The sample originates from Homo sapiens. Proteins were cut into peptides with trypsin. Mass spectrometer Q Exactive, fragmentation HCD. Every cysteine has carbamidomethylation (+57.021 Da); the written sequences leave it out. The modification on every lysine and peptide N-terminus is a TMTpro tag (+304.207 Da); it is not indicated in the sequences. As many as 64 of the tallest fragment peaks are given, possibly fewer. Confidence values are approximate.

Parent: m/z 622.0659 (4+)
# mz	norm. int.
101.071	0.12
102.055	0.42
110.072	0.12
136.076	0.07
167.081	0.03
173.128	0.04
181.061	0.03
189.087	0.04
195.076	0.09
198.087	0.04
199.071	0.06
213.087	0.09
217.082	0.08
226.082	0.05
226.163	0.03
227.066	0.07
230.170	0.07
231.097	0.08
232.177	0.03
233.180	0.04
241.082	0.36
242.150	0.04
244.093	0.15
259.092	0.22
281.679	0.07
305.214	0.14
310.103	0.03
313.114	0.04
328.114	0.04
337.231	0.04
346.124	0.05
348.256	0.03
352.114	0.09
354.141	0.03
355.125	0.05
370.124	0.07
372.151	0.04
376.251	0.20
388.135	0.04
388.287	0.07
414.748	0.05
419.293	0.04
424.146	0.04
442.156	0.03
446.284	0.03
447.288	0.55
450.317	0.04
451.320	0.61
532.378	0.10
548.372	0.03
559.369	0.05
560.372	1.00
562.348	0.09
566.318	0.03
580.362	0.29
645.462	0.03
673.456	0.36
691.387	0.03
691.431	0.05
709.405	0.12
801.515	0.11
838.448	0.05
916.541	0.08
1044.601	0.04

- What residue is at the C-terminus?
  Lysine, K.

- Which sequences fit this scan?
  1) AALIQDQSEEEEEEEK (prob. 0.99)

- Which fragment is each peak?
  y1 = 451.320; y1(2+) = 226.163; y2 = 580.362; y3 = 709.405; y4 = 838.448; b1 = 376.251; b2 = 447.288; b3 = 560.372; b4 = 673.456; b5 = 801.515; b6 = 916.541; b7 = 1044.601; y2-H2O = 562.348; y2-H2O(2+) = 281.679; y3-H2O = 691.387; a1 = 348.256; a2 = 419.293; a3 = 532.378; a4 = 645.462; int. SE-CO = 189.087; int. SE-H2O = 199.071; int. SE = 217.082; int. EE-CO = 231.097; int. EE-H2O = 241.082; int. IQ = 242.150; int. QD = 244.093; int. EE = 259.092; int. SEE-H2O = 328.114; int. SEE = 346.124; int. EEE-H2O = 370.124; int. QDQ = 372.151; int. EEE = 388.135; imm. Q = 101.071; imm. E = 102.055; cleaved tag = 305.214

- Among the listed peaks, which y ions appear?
  y1, y2, y3 and y4.

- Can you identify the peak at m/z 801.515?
  The peak at m/z 801.515 belongs to b5, i.e. the first 5 residues (AALIQ), charge 1+.

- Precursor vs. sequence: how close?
  By calculation the m/z is 622.0664, which means an error of -0.8 ppm.

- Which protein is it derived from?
  ATP-binding cassette sub-family F member 1 (ABCF1, Q8NE71), residues 133 to 148.